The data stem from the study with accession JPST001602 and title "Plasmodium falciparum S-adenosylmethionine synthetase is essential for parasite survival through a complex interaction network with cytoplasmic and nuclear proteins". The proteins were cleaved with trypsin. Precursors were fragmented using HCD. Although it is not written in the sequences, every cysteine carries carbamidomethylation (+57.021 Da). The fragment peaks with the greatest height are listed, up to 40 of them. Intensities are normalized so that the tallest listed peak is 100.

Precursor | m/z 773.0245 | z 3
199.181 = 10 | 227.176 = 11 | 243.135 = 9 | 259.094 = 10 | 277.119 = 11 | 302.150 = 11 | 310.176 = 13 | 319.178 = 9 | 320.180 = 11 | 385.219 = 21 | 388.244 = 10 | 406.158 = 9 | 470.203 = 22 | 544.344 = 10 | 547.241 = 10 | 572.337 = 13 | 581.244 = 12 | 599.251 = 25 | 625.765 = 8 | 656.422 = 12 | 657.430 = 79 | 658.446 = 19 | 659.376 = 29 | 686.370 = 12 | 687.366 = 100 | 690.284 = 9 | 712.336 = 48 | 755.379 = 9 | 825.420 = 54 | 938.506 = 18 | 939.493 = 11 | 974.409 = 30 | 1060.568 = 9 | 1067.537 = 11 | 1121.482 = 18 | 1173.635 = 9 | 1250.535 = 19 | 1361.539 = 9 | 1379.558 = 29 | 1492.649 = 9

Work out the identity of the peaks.
310.176 -> y2 +YK; 470.203 -> y3 +C; 599.251 -> y4 +E; 712.336 -> y5 +L; 825.420 -> y6 +L; 938.506 -> y7 +I; 1067.537 -> y8 +E; 974.409 -> b8; 1121.482 -> b9 +F; 1250.535 -> b10 +E; 625.765 -> b10^2; 1379.558 -> b11 +E; 690.284 -> b11^2; 1492.649 -> b12 +I; 581.244 -> y4-H2O; 1361.539 -> b11-H2O; 199.181 -> int IL-CO; 227.176 -> int IL; 243.135 -> int EI; 259.094 -> int EE; 277.119 -> int EF

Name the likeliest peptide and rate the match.
LMFHNSDEFEEILLECYK - 99%